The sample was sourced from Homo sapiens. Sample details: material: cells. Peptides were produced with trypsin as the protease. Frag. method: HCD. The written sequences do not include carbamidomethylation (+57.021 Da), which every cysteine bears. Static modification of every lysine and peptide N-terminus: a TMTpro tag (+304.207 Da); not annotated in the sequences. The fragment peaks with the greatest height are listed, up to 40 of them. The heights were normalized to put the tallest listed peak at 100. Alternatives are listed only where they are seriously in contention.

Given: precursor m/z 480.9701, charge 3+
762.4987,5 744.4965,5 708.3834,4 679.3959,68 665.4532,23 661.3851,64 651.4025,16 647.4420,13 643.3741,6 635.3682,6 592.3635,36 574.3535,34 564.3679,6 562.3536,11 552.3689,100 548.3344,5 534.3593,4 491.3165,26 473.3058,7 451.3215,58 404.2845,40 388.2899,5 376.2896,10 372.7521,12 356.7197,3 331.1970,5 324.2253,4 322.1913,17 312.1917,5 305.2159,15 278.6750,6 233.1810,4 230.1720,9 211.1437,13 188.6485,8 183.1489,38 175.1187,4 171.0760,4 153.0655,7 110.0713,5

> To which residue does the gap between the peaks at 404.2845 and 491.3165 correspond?
Peak-to-peak difference 87.0320; matches serine (S), residue mass 87.0320.

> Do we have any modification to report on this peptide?
Nope.

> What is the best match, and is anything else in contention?
VSTSPLTK
Confidence: 0.99

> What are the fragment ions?
552.37 (y2), 679.40 (b4), 661.39 (b4-H2O), 451.32 (y1), 404.28 (b1), 183.15 (internal PL-CO), 592.36 (b3), 574.35 (b3-H2O), 491.32 (b2), 665.45 (y3), 651.40 (a4), 305.22 (cleaved tag), 647.44 (y3-H2O), 211.14 (internal PL), 372.75 (y4-H2O++), 376.29 (a1), 473.31 (b2-H2O), 564.37 (a3), 762.50 (y4), 744.50 (y4-H2O), 312.19 (internal PLT), 324.23 (y3-H2O++), 534.36 (y2-H2O)

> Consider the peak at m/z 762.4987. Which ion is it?
m/z 762.4987 is assigned as y4, that is, the last 4 residues (PLTK), charge 1+.

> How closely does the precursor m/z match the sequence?
The deviation from the calculated m/z of 480.9688 is +2.8 ppm.

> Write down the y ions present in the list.
y1, y2, y3 and y4.